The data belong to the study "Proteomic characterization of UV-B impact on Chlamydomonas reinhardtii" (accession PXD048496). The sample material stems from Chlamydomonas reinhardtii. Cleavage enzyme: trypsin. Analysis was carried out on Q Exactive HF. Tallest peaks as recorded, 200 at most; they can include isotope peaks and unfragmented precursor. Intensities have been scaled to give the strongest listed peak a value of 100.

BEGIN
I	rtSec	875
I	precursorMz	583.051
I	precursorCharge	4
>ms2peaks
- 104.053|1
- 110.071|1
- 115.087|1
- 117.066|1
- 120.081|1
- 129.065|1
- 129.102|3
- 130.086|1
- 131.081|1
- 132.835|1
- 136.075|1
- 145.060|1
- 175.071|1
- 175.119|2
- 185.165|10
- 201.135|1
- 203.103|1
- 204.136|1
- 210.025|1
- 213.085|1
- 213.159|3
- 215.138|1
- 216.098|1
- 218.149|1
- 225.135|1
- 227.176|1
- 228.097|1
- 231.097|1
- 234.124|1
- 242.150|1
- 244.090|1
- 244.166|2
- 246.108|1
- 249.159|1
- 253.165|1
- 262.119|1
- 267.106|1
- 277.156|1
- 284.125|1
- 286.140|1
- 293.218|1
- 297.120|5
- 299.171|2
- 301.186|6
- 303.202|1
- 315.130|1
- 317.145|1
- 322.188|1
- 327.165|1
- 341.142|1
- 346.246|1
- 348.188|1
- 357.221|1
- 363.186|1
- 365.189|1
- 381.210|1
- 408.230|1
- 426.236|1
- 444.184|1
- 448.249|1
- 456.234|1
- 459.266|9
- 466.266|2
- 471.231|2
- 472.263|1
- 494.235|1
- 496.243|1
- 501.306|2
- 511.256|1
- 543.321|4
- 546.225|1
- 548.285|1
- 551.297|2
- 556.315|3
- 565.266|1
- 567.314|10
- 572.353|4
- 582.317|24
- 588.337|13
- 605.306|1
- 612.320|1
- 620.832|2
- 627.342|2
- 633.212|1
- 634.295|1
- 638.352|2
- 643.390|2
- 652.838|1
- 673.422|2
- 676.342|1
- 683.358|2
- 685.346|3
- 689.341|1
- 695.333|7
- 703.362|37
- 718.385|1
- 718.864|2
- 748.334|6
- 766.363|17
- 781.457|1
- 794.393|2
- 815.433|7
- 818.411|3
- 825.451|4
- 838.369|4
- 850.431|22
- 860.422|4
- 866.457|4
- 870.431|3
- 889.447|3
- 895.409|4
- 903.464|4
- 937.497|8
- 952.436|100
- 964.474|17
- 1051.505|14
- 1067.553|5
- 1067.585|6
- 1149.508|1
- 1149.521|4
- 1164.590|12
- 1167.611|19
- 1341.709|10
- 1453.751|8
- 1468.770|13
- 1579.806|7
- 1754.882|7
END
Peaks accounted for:
y(2) +AK 218.15
y(3) +K 346.25
y(6) +LVD 673.42
y(9) +HEQ 1067.59
y(11)++ +SV 627.34
y(13) +SQ 1468.77
y(16) +GTQ 1754.88
b(2) +SG 145.06
b(3) +T 246.11
y(1)-H2O 129.10
y(1)-NH3 130.09
y(5)-NH3 543.32
y(14)-NH3 1579.81
b(3)-H2O 228.10
b(4)-H2O 327.17
b(5)-H2O 426.24
a(2) 117.07
Imm-M 104.05
Imm-H 110.07
Proposed sequence: SGTVVMGTQSQSVHEQLVDKAK, highly likely
Formula: C97H165N29O35S | Matched intensity: 10% | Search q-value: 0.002 | Protein: Eukaryotic translation initiation factor 3 subunit E (CHLRE_12g498100v5, A8JGK5) | Position in protein: 388-409 | Order not fixed by the main ion series: S1-G2, V4-M6, G7-Q9, S10-Q11, S12-V13, H14-Q16, L17-D19, A21-K22
Another precursor seems to contribute: EANFDSTVGPK (2+), giving y(2) 244.17, y(3) 301.19, b(3) 315.13, y(6) 588.34, y(7) 703.36, y(8) 850.43, y(9) 964.47